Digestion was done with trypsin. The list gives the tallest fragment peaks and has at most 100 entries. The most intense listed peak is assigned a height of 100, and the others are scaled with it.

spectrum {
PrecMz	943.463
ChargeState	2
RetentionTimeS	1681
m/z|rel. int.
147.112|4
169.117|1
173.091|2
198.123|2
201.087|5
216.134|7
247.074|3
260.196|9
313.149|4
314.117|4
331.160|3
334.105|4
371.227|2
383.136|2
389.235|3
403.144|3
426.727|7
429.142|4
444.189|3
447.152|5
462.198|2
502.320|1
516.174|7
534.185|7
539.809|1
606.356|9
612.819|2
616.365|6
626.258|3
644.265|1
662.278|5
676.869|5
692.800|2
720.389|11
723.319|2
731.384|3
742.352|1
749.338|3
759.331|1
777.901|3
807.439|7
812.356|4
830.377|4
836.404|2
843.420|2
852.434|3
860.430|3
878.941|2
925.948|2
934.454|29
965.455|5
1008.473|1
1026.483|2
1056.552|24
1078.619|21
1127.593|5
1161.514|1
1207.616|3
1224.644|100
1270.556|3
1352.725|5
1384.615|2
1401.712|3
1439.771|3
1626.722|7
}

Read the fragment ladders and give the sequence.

The neutral mass is 1884.911 Da for the 2+ precursor at m/z 943.463.

Start at 19.018 (water plus a proton) and follow the y series from the C-terminus:
y1 147.112: +128.094 = K
y2 260.196: +113.084 = L/I
y3 389.235: +129.039 = E
y4 502.320: +113.085 = L/I
y5 616.365: +114.045 = N
y6 731.384: +115.019 = D
y7 860.430: +129.046 = E
y9 1056.552: +196.122 = a gap (could be P + V, in either order)
y10 1127.593: +71.041 = A
y11 1224.644: +97.051 = P
y12 1352.725: +128.081 = K
y13 1439.771: +87.046 = S
From the final y ion to the full peptide (MH+): 446.15 = unidentified residues

b series, read from the N-terminus, starting from a proton (1.007):
b2 201.087: +200.080 = a gap (could be A + E, or C + P, in either order)
b4 447.152: +246.065 = a gap (could be D + M, in either order)
b5 534.185: +87.033 = S
b6 662.278: +128.093 = K
b7 759.331: +97.053 = P
b8 830.377: +71.046 = A
b10 1026.483: +196.106 = a gap (could be P + V, in either order)
b12 1270.556: +244.073 = a gap (could be D + E, or M(+15.99) + P, in either order)
b13 1384.615: +114.059 = N
b15 1626.722: +242.107 = a gap (could be E + L/I, or N + Q, in either order)
Remainder from the last b ion to MH+ minus water: 241.19 = a gap (could be K + L/I, in either order)

Partial sequence: {200.080}{246.065}SKPA{196.106}EDNLELK. I and L are not distinguished.

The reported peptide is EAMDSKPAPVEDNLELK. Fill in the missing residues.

EA weighs 200.080, for the gap of 200.080.
MD weighs 246.067, for the gap of 246.065.
PV weighs 196.121, for the gap of 196.106.
Its calculated mass is 1884.914 Da, and the precursor gives 1884.911.

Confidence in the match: confident
Peak assignments: 147.112 = y1, 173.091 = a2, 198.123 = int(SK-H2O), 201.087 = b2, 216.134 = int(SK), 247.074 = int(MD), 260.196 = y2, 313.149 = int(DSK-H2O), 314.117 = b3-H2O, 331.160 = int(DSK), 334.105 = int(MDS), 371.227 = y3-H2O, 389.235 = y3, 429.142 = b4-H2O, 447.152 = b4, 462.198 = int(MDSK), 502.320 = y4, 516.174 = b5-H2O, 534.185 = b5, 612.819 = y11++, 616.365 = y5, 644.265 = b6-H2O, 662.278 = b6, 676.869 = y12++, 692.800 = b13++, 720.389 = y13++, 731.384 = y6, 749.338 = b14++, 759.331 = b7, 777.901 = y14++, 812.356 = b8-H2O, 830.377 = b8, 843.420 = y15++, 860.430 = y7, 878.941 = y16++, 934.454 = p-H2O++, 1008.473 = b10-H2O, 1026.483 = b10, 1056.552 = y9, 1127.593 = y10, 1207.616 = y11-NH3, 1224.644 = y11, 1270.556 = b12, 1352.725 = y12, 1384.615 = b13, 1439.771 = y13, 1626.722 = b15